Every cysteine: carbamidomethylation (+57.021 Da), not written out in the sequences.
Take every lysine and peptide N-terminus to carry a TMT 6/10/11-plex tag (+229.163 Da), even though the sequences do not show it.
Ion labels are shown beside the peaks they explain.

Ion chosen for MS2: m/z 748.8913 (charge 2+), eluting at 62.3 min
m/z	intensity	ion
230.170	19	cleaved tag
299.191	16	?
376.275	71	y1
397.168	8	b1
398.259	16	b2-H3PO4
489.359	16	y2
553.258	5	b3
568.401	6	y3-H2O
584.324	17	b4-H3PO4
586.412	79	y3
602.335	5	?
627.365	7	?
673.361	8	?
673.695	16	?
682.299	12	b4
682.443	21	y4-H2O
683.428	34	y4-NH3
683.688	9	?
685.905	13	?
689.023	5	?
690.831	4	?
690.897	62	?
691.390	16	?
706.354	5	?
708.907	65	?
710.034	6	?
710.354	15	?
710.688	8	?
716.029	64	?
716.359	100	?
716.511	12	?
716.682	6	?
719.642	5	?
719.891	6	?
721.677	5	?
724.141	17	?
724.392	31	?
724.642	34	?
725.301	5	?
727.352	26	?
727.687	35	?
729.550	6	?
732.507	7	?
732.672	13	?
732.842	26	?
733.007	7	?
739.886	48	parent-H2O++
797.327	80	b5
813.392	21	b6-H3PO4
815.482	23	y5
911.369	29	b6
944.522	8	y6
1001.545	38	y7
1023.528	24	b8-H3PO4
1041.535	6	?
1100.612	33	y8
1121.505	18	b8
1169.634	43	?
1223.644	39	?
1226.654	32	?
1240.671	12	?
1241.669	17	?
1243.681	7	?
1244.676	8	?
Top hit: S[Phospho]VGEDNPIK
Reliability: 99%
Formula: C56[13C]8H108N13[15N]2O23P
Precursor mass error: -0.6 ppm
Intensity explained: 43%
Backbone bonds with an ion: 8 of 8
Protein: Chorein N-terminal domain-containing protein (PF3D7_0522400, C0H4F8)
Protein positions: 2360-2368
Observed mass: 1495.768 Da

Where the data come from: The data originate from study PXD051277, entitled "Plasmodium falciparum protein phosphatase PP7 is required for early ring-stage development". The sample derives from Plasmodium falciparum 3D7. Saponin-lysed schizont pellets, urea lysis, LysC/trypsin digestion, TMT10plex labelling and pooling, SMOAC (TiO2 then Fe-NTA) phosphopeptide enrichment, basic reversed-phase fractionation; Orbitrap Eclipse with HCD MS2 or SPS-MS3 acquisition. Experimental condition: strain: 3D7 DiCre PP7-HA:loxP; material: schizonts (saponin-lysed parasite pellet); medium: RPMI 1640 with Albumax II in human erythrocytes; extract: SMOAC phosphopeptide enrichment, basic reversed-phase fractionation; tmt channels: vehicle (DMSO) vs rapamycin-induced PP7 disruption, 5 each; fraction: fraction 4. Peptides were generated by digestion with trypsin. How were the spectra acquired? On Orbitrap Eclipse, using CID.